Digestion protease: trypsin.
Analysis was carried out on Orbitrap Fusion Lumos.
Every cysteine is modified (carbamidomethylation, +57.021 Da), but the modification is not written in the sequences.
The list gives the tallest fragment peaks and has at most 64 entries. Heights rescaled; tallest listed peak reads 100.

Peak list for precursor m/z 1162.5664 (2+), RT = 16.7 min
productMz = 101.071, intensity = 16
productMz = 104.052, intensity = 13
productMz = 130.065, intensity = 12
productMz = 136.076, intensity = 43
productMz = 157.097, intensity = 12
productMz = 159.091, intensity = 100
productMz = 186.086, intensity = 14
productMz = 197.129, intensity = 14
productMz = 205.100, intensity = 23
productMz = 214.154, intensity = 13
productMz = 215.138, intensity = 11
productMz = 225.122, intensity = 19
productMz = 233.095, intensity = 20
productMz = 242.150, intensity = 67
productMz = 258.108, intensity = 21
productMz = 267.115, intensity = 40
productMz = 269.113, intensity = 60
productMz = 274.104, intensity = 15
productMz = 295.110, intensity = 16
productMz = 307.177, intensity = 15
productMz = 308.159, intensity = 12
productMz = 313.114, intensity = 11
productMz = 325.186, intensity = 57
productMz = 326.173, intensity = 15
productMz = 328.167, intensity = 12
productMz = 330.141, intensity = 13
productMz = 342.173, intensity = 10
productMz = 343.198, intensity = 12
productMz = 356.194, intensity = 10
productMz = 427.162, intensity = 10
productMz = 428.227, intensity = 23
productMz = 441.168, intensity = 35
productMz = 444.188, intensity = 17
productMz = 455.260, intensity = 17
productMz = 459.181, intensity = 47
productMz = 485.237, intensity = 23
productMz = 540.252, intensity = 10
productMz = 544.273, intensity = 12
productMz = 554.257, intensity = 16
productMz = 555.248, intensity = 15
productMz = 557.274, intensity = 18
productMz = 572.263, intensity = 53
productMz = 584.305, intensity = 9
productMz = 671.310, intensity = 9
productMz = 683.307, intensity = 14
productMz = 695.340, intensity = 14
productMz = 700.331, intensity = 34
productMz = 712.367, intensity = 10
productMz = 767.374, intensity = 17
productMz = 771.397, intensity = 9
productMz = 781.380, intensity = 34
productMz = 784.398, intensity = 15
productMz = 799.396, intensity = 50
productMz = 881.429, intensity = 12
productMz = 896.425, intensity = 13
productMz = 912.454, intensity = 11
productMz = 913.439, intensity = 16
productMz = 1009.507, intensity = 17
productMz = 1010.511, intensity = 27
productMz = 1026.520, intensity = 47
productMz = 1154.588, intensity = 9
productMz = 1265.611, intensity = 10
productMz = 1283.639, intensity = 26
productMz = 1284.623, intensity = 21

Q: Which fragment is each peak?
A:
- 101.07: imm Q
- 104.05: imm M
- 136.08: imm Y
- 159.09: imm W
- 186.09: int(GQ)
- 197.13: int(LT-18)
- 205.10: int(TM-28)
- 214.15: int(QI-28)
- 215.14: int(LT)
- 233.10: int(TM)
- 242.15: int(QI)
- 258.11: int(QE)
- 267.12: int(MY-28)
- 269.11: y2
- 274.10: b3
- 295.11: int(MY)
- 313.11: b4-18
- 325.19: int(QLT-18)
- 343.20: int(QLT)
- 356.19: int(NIQ)
- 428.23: int(WLQ)
- 441.17: b5-18
- 444.19: int(QEW)
- 455.26: int(IQVN)
- 459.18: b5
- 485.24: int(NIQE)
- 544.27: a6
- 554.26: b6-18
- 555.25: b6-17
- 557.27: int(IQEW)
- 572.26: b6
- 683.31: b7-17
- 700.33: b7
- 771.40: a8
- 781.38: b8-18
- 799.40: b8
- 896.43: b9-17
- 913.44: b9
- 1009.51: b10-17
- 1026.52: b10
- 1154.59: b11
- 1265.61: b12-18
- 1283.64: b12

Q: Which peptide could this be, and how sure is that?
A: DGTGQIQVNIQEWLQLTMYS
P(correct): 99%
Competing matches: -

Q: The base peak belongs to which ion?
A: The ion at m/z 159.091 is imm W, corresponding to the immonium ion of tryptophan.